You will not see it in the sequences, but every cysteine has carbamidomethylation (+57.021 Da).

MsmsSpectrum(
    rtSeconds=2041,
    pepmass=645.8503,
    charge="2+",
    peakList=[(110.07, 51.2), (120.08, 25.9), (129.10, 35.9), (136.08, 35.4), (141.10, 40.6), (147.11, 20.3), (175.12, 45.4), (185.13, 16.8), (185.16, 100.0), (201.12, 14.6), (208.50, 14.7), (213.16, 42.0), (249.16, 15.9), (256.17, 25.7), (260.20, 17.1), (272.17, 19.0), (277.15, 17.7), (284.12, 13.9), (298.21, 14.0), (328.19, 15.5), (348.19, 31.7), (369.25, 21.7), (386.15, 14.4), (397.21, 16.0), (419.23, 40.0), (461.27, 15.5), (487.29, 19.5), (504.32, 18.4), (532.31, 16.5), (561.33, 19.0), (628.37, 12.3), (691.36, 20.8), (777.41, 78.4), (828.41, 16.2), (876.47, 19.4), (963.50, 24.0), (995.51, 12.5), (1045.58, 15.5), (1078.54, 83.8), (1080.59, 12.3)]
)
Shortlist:
1. VLDSVSETLATR, 99%
Mods: none; Molecular formula: C54H95N15O21; Mass error: +2.6 ppm; Explained intensity: 42%; Cleavages seen: 6 of 11; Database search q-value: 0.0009; Observed mass: 1289.686 Da; Stretches of unproven order: V1-L2, S6-E7, T8-T11
Interpreted peaks: 185.16 = a(2)+, 1078.54 = y(10)+, 777.41 = y(7)+, 175.12 = y(1)+, 213.16 = b(2)+, 963.50 = y(9)+, 876.47 = y(8)+, 561.33 = y(5)+, 185.13 = int LA, 397.21 = b(4)-H2O+, 328.19 = b(3)+

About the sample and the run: The sample was digested using trypsin. Peptides were fragmented with HCD and the spectra were recorded on Q Exactive.